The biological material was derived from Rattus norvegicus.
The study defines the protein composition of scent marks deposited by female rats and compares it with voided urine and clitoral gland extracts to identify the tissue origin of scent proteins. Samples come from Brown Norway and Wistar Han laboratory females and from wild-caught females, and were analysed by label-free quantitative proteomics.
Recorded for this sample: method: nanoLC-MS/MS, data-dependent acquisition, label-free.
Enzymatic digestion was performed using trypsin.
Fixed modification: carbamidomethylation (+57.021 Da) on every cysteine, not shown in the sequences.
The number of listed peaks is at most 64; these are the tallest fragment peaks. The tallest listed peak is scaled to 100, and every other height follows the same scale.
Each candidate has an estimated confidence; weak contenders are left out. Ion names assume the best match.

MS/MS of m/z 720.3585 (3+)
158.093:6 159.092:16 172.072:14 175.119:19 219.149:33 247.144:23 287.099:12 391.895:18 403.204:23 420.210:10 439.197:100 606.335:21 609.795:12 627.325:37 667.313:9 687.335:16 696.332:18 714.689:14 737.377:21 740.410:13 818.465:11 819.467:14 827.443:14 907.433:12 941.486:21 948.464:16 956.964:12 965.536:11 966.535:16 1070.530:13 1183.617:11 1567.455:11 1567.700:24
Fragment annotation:
175.119,y1 +R
627.325,y5
740.410,y6 +L
827.443,y7 +S
941.486,y8 +N
1070.530,y9 +E
1183.617,y10 +L
907.433,y15(2+)
956.964,y16(2+) +V
687.335,y17(3+) +F
247.144,b2 +VF
439.197,b7(2+)
609.795,b10(2+) +VLE
158.093,y1-NH3
219.149,a2
714.689,precursor-NH3(3+)
Top hit: VFVQHIDVLENSLGFTFR with a calcium ion in place of two protons (+37.947 Da); the site is not settled
Certainty: highly likely, 90%
Source protein: Alpha-2u globulin (Obp3, Q63213); Residues: 59-76; Species: Rattus norvegicus